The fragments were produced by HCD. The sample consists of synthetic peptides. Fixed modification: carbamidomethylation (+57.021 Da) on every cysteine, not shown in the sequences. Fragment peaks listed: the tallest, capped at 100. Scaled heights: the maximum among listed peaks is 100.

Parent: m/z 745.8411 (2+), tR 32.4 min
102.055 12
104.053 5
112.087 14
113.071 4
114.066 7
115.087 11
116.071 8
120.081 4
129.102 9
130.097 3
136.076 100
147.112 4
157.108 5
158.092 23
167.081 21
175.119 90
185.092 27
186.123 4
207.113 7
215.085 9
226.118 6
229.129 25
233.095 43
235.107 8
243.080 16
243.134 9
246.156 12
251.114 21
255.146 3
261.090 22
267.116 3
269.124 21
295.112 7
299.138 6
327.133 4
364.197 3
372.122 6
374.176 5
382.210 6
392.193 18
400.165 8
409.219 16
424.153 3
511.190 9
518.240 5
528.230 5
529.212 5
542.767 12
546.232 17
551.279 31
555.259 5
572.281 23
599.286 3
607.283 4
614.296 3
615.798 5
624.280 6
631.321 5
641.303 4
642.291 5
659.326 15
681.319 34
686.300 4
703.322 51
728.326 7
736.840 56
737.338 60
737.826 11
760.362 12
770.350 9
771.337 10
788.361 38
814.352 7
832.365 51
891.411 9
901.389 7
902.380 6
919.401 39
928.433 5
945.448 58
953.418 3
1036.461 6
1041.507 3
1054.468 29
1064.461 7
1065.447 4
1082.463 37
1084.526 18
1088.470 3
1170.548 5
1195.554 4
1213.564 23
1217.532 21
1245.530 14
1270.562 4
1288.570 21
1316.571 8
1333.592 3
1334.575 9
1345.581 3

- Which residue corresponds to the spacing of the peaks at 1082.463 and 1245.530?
  The interval measures 163.067 and matches tyrosine (Y), residue mass 163.063.

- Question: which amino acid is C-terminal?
  Arginine (R)

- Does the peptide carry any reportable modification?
  No, none.

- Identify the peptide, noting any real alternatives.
  EMERLEMYYAR (confidence 0.99)

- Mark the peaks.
  a1 (102.055), immonium M (104.053), immonium R-NH3 (112.087), immonium Y (136.076), y1-H2O (157.108), y1-NH3 (158.092), y1 (175.119), YA-CO internal (207.113), y2-NH3 (229.129), a2 (233.095), YA internal (235.107), b2-H2O (243.080), LE internal (243.134), y2 (246.156), b2 (261.090), MY-CO internal (267.116), MY internal (295.112), YY-CO internal (299.138), YY internal (327.133), b3-H2O (372.122), LEM internal (374.176), y3-NH3 (392.193), y3 (409.219), EMY internal (424.153), a4 (518.240), b4-NH3 (529.212), y8-NH3(2+) (542.767), b4 (546.232), y8(2+) (551.279), y4-NH3 (555.259), y4 (572.281), y9-NH3(2+) (607.283), y9(2+) (615.798), b5-H2O (641.303), b5-NH3 (642.291), y10(2+) (681.319), y5-NH3 (686.300), y5 (703.322), parent-H2O(2+) (736.840), parent-H2O(2+) 13C (737.338), a6 (760.362), b6-H2O (770.350), b6-NH3 (771.337), b6 (788.361), y6-H2O (814.352), y6 (832.365), a7 (891.411), b7-H2O (901.389), b7-NH3 (902.380), b7 (919.401), y7 (945.448), a8 (1054.468), b8-H2O (1064.461), b8 (1082.463), y8-NH3 (1084.526), y9-NH3 (1213.564), a9 (1217.532), b9 (1245.530), a10 (1288.570), b10 (1316.571)

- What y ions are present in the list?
  y1, y2, y3, y4, y5, y6, y7, y8, y9 and y10.

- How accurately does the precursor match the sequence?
  Calculation gives m/z 745.8420, hence an error of -1.2 ppm.